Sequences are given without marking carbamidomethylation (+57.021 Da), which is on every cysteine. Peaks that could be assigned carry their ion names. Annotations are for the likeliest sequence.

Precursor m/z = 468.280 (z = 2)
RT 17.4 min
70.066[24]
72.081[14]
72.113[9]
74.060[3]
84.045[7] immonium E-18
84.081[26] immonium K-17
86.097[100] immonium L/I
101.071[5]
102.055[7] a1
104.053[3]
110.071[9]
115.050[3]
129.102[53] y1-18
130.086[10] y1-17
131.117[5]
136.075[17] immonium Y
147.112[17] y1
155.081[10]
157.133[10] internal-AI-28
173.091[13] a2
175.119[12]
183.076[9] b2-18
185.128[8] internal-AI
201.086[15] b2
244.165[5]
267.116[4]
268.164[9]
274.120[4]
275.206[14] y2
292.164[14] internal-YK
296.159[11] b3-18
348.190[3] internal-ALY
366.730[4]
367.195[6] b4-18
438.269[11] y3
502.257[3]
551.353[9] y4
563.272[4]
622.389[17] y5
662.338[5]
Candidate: EAIALYKK (0.99)
Mods: none; Calculated mass: 934.5488 Da; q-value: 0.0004; Protein match: Uncharacterized protein (NITMOv2_3779, A0A0K2GGT6); Position in protein: 93-100; Organism: Nitrospira moscoviensis; Neutral mass: 934.545 Da

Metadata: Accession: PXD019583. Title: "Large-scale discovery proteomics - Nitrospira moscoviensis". Material from Nitrospira moscoviensis was analysed. Sample conditions: run type: fraction series; strain: M-1; genome: NZ_CP011801.1; material: cells; medium: NOB mineral salts medium with nitrite; setting: membrane bioreactor, steady state; extract: soluble protein fraction, high pH reversed-phase fractionated; fraction: high pH fraction 3. The proteins were cleaved with trypsin. The experiment used Q Exactive as its mass spectrometer.